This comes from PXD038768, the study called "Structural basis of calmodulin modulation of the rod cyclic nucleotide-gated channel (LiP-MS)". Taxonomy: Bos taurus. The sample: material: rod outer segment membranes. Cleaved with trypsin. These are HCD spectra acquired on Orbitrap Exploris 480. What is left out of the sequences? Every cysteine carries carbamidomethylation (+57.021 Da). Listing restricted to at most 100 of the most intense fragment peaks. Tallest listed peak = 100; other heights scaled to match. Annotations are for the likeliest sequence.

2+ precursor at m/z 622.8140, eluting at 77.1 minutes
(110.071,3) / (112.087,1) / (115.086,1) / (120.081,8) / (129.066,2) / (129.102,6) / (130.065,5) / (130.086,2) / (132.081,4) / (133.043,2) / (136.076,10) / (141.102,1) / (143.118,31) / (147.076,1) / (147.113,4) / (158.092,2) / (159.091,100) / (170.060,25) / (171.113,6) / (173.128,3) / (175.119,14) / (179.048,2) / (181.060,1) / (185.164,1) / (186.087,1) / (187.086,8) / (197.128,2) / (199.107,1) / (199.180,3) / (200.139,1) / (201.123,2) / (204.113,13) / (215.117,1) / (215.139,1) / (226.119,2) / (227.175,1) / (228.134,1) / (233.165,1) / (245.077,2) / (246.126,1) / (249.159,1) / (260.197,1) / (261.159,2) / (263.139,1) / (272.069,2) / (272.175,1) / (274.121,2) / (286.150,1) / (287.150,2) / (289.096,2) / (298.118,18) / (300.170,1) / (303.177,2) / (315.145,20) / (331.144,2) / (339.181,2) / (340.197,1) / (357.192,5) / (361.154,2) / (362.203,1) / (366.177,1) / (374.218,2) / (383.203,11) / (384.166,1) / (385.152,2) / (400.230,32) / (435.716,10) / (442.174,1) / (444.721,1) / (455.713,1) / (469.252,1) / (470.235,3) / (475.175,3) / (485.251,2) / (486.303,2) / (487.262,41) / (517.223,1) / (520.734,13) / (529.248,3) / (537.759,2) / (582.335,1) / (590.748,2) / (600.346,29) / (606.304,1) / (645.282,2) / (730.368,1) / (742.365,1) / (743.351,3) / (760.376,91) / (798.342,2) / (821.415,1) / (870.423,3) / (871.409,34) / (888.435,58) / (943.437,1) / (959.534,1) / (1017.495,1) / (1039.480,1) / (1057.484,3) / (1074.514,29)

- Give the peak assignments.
  175.119: y1, 303.177: y2, 400.230: y3, 487.262: y4, 600.346: y5, 760.376: y6, 888.435: y7, 444.721: y7^2, 1074.514: y8, 537.759: y8^2, 171.113: b2, 357.192: b3, 485.251: b4, 645.282: b5, 158.092: y1-17, 286.150: y2-17, 383.203: y3-17, 469.252: y4-18, 470.235: y4-17, 582.335: y5-18, 742.365: y6-18, 743.351: y6-17, 870.423: y7-18, 871.409: y7-17, 435.716: y7-18^2, 1057.484: y8-17, 529.248: y8-17^2, 339.181: b3-18, 143.118: a2, 173.128: int. LS-28, 201.123: int. LS, 226.119: int. PQ, 246.126: int. CL-28, 272.175: int. IW-28, 274.121: int. CL, 287.150: int. WQ-28, 289.096: int. QC, 300.170: int. IW, 315.145: int. WQ, 361.154: int. CLS, 475.175: int. WQC, 112.087: R-17 immonium, 133.043: C(cam) immonium, 159.091: W immonium

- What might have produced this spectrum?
  GIWQCLSPQR (secure)

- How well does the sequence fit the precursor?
  Calc. m/z 622.8139, error +0.2 ppm.

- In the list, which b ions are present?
  b2, b3, b4 and b5.